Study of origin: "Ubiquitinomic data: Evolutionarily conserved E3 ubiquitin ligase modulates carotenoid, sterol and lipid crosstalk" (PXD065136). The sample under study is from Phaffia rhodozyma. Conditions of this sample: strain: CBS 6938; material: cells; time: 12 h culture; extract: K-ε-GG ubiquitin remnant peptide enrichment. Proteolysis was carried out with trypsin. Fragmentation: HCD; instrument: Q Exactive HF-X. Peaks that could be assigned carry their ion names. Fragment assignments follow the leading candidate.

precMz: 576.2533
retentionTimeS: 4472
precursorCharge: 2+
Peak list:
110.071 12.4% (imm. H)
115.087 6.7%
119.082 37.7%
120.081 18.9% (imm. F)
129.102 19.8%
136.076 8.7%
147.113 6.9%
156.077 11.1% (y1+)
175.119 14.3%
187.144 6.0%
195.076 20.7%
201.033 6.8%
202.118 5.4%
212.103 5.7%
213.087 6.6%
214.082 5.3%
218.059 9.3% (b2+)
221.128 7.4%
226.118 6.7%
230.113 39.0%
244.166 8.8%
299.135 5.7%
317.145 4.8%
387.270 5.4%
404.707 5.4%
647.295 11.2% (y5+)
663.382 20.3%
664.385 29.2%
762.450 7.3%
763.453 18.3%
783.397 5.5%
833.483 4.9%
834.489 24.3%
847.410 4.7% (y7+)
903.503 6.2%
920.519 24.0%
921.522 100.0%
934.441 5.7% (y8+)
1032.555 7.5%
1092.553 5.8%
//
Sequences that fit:
1. GC(cam)SSIAC(cam)FLH (leaning)
Measured neutral mass: 1150.492 Da